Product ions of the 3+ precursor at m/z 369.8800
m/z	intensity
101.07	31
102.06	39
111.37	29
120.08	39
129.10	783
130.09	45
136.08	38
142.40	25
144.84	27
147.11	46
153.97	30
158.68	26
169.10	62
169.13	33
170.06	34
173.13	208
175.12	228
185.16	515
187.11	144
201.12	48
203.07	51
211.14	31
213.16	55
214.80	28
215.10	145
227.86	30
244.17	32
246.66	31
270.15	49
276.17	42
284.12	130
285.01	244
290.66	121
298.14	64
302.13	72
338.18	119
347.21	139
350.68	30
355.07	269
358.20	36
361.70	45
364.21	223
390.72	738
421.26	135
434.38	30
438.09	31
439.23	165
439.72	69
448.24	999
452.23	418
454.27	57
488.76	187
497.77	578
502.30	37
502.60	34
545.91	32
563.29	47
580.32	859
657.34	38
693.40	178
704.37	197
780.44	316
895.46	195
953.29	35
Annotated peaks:
175.12 → y1
338.18 → y2
452.23 → y3
580.32 → y4
290.66 → y4 2+
693.40 → y5
347.21 → y5 2+
780.44 → y6
390.72 → y6 2+
895.46 → y7
448.24 → y7 2+
497.77 → y8 2+
213.16 → b2
563.29 → y4-NH3
439.23 → y7-H2O 2+
439.72 → y7-NH3 2+
488.76 → y8-H2O 2+
185.16 → a2
173.13 → int SI-CO
187.11 → int VD-CO
201.12 → int SI
203.07 → int DS
215.10 → int VD
284.12 → int VDS-H2O
302.13 → int VDS
136.08 → Y immonium
Matches:
#1 LVDSIKNYR, 90%
Calculated monoisotopic mass: 1106.6084 Da
Precursor error: +8.8 ppm
Cleavages seen: 8 of 8
Protein match: ATP-dependent RNA helicase DDX54 (DDX54, Q8TDD1)
Protein positions: 562-570
Measured neutral mass: 1106.618 Da
Stretches of unproven order: none

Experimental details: The biological material was derived from Homo sapiens. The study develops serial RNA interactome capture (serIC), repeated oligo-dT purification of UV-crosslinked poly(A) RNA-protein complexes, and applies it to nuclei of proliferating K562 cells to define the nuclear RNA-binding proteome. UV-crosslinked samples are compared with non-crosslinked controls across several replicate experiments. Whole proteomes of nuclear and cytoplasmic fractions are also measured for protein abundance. Proteins were proteolysed with trypsin. Fragmentation method: HCD.